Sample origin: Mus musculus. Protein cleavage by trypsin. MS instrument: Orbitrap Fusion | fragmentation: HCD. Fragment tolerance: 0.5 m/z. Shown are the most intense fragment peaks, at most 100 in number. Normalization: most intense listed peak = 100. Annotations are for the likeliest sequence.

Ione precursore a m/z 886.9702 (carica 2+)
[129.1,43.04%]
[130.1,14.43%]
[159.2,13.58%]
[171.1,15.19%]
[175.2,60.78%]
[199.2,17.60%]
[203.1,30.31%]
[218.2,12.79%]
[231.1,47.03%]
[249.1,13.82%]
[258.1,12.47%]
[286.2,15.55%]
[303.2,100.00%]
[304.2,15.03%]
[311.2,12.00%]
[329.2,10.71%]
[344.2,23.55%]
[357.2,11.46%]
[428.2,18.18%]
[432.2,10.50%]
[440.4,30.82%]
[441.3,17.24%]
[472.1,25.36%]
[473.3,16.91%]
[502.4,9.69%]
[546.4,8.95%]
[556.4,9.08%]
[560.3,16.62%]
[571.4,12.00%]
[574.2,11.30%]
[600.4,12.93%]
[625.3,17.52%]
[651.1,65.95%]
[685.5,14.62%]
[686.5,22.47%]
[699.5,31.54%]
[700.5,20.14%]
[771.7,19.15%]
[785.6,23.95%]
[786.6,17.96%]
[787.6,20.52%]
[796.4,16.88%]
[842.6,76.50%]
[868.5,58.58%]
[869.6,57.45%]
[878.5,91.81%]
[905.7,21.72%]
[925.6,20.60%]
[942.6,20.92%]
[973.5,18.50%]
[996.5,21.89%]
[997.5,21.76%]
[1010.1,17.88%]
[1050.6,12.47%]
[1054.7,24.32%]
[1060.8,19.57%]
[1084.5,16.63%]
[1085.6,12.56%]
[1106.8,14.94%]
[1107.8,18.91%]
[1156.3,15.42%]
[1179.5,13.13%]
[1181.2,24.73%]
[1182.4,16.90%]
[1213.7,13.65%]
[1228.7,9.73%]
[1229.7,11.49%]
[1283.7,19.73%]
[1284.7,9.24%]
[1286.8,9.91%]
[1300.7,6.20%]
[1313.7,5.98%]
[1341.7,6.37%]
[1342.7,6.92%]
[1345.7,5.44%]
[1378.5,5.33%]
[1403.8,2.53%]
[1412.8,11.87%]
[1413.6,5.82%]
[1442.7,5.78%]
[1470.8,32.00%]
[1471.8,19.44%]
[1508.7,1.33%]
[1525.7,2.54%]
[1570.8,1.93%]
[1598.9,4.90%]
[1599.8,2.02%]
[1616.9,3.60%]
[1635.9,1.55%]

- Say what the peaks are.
  175.2 (y1 +R), 303.2 (y2 +Q), 432.2 (y3 +E), 560.3 (y4 +Q), 942.6 (y7 +LLR), 472.1 (y7++), 600.4 (y9++ +QE), 1300.7 (y10 +T), 651.1 (y10++), 231.1 (b2 +VM), 344.2 (b3 +L), 473.3 (b4 +E), 574.2 (b5 +T), 1213.7 (b10), 1341.7 (b11 +Q), 1470.8 (b12 +E), 1598.9 (b13 +Q), 286.2 (y2-NH3), 925.6 (y7-NH3), 1283.7 (y10-NH3), 1412.8 (y11-NH3), 1525.7 (y12-NH3), 685.5 (b6-NH3), 203.1 (a2), 546.4 (a5), 1313.7 (a11), 1442.7 (a12), 1570.8 (a13), 1284.7 (y10-NH3 iso1), 1413.6 (y11-NH3 iso1), 1471.8 (b12 iso1), 1599.8 (b13 iso1)

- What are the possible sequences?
  VMLETQELLRQEQR (prob. 0.99)

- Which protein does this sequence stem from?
  Partitioning defective 3 homolog (Pard3, Q99NH2), residues 1273 to 1286.

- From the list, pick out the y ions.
  y1, y2, y3, y4, y7, y9 and y10.

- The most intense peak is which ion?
  The ion y2 gives the peak at m/z 303.2; it corresponds to the last 2 residues (QR), charge 1+.